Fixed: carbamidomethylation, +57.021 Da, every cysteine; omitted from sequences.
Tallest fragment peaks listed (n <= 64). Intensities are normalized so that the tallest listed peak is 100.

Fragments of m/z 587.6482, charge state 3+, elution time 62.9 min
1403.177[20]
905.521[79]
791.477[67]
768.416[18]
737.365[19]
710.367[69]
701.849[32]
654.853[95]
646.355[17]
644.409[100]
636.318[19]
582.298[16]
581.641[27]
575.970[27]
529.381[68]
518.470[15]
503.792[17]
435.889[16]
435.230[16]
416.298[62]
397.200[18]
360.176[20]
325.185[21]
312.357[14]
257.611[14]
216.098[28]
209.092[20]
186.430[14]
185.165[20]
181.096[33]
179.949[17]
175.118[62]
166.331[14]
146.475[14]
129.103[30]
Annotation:
  175.118 y1+
  416.298 y3+
  529.381 y4+
  644.409 y5+
  791.477 y6+
  905.521 y7+
  503.792 y8++
  654.853 y11++
  768.416 y13++
  325.185 b3+
  710.367 y12-NH3++
  209.092 b2-NH3+
  435.230 b4-H2O+
  636.318 b6-H2O+
  737.365 b7-H2O+
  581.641 parent-H2O+++
  216.098 QS internal
Top hit: QPVQSNTTNFDILKR (99%)
Explained intensity: 69%; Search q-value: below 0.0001

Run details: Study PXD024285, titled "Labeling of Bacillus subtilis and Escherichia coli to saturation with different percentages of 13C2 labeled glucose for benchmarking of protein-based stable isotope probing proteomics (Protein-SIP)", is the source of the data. The study's record names Escherichia coli and Bacillus subtilis subsp. subtilis 6051-HGW. Benchmark for protein-based stable isotope probing: Escherichia coli and Bacillus subtilis pure cultures were grown to saturation labeling with glucose in which 0 to 10% was replaced by single-carbon labeled 13C2 glucose (eight levels, triplicate cultures). Proteomes were measured to test algorithms estimating 13C content of peptides. Sample conditions: strain: ATCC 6051; material: cells; medium: Bacillus minimal medium with glucose; treatment: glucose-2-13C labeling; dose: 0% 13C2 glucose (natural abundance). Digestion protease: trypsin. The spectra come from Q Exactive Plus, and fragmentation was by HCD.